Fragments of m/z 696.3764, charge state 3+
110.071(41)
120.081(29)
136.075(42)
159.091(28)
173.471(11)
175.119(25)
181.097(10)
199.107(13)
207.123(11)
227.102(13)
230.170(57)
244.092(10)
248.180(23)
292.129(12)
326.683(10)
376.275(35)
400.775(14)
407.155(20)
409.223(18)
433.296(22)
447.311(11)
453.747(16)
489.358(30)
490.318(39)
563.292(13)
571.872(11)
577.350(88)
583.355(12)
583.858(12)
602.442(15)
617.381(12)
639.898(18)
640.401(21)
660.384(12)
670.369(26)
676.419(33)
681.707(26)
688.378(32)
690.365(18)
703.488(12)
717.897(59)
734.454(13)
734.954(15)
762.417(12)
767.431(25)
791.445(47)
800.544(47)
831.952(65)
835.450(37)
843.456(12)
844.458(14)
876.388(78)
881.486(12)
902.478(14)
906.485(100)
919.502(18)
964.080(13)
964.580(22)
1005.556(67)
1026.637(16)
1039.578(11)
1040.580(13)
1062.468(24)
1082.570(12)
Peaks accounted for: -
Top hit: none found
Measured neutral mass: 2086.107 Da

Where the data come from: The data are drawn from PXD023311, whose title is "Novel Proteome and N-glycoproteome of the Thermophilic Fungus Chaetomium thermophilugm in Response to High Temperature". Species sampled: Thermochaetoides thermophila. Conditions of this sample: strain: CGMCC 3.17990; material: mycelium; medium: CCM medium; time: 3 days growth; temperature: 30, 50 and 55 °C mixed in one TMT set; fraction: 10. Enzymatic digestion was performed using trypsin. Acquired on Q Exactive Plus with HCD.